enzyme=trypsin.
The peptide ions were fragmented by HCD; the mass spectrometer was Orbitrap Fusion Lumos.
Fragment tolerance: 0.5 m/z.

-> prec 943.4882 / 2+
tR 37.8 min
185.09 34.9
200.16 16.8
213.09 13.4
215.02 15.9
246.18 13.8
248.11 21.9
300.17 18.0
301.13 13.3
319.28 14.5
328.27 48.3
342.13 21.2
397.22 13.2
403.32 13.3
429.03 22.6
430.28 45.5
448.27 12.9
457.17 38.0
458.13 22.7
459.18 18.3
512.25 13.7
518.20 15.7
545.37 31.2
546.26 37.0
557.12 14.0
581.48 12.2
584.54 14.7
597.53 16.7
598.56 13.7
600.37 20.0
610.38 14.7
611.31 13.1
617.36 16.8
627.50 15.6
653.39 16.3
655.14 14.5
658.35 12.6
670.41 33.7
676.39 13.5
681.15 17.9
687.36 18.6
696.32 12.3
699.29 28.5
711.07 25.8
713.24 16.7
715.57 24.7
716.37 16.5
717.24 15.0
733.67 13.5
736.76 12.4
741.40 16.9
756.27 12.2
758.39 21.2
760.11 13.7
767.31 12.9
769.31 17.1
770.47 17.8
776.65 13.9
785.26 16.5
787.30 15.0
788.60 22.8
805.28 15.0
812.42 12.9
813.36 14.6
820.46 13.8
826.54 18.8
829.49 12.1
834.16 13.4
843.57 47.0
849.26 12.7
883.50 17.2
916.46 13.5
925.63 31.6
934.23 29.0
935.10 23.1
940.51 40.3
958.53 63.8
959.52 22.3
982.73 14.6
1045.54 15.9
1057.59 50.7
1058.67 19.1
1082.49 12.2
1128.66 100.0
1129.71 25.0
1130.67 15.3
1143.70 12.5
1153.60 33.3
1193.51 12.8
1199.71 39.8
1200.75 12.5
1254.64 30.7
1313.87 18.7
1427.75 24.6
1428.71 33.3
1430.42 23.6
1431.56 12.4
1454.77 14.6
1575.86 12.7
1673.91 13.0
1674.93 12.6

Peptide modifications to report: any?
None.

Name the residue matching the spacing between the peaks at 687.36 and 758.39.
Subtraction gives 71.03, which matches the residue mass of alanine (A) (71.04).

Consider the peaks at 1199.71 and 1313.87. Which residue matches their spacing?
The two peaks differ by 114.16; this matches asparagine (N), residue mass 114.04.

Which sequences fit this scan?
IVDMNNAAVDQGIDALVK - 0.99

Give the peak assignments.
246.18 [y2] | 430.28 [y4] | 545.37 [y5] | 658.35 [y6] | 715.57 [y7] | 843.57 [y8] | 958.53 [y9] | 1057.59 [y10] | 1128.66 [y11] | 1199.71 [y12] | 600.37 [y12++] | 1313.87 [y13] | 1427.75 [y14] | 1673.91 [y16] | 213.09 [b2] | 328.27 [b3] | 687.36 [b6] | 758.39 [b7] | 829.49 [b8] | 826.54 [y8-NH3] | 670.41 [b6-NH3] | 741.40 [b7-NH3] | 812.42 [b8-NH3] | 1153.60 [b11-H2O] | 185.09 [a2] | 300.17 [a3] | 959.52 [y9 iso1] | 1058.67 [y10 iso1] | 1129.71 [y11 iso1] | 1200.75 [y12 iso1] | 1674.93 [y16 iso1]